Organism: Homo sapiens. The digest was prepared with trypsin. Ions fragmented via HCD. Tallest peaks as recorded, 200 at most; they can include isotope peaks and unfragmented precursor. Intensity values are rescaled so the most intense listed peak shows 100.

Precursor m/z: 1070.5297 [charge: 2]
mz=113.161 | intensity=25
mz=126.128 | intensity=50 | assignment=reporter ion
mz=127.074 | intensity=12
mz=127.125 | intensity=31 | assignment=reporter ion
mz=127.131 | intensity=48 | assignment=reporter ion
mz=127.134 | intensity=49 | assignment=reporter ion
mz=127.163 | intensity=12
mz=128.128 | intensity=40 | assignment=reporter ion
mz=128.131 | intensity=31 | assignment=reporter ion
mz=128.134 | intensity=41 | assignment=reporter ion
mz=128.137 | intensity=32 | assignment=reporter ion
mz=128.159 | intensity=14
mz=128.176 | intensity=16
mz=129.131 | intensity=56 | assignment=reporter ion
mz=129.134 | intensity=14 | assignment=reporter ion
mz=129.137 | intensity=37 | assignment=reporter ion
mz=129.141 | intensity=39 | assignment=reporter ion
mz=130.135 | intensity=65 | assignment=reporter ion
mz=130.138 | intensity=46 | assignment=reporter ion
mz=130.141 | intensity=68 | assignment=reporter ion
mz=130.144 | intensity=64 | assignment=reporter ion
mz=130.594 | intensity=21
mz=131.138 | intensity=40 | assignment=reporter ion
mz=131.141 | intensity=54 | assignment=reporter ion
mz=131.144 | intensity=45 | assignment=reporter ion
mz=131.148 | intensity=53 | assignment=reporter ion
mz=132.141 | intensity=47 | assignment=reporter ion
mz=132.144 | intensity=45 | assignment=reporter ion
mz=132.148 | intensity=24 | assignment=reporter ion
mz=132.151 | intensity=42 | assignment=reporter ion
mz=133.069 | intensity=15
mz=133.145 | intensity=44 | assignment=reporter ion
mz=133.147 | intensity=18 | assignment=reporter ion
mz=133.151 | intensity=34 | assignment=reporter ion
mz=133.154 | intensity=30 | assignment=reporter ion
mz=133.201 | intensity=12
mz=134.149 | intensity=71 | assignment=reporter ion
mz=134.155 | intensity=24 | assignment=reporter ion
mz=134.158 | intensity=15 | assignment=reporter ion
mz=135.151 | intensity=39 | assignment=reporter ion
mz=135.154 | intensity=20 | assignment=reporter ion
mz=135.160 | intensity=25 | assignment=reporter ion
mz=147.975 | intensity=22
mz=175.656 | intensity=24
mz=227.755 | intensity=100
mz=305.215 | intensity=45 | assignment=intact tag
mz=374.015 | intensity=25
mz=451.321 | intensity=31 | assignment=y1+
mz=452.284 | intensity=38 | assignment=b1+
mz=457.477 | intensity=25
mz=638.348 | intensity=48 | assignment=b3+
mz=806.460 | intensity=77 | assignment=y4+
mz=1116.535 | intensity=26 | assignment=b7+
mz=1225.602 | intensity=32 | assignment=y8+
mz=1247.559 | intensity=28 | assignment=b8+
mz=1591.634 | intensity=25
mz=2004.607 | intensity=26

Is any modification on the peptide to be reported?
Yes (a TMTpro tag on the N-terminus and a TMTpro tag on K13).

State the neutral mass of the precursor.
First m/z − 1.00728, then × 2: 2139.045 Da.

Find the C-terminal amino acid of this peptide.
Lysine, symbol K.

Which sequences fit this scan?
(tmtpro)-FGEYNSNMSPEEK(tmtpro)
Est. probability: 99%

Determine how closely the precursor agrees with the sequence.
theoretical_mz=1070.5293; error=+0.4 ppm.

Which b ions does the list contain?
b1, b3, b7 and b8.

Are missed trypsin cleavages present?
None.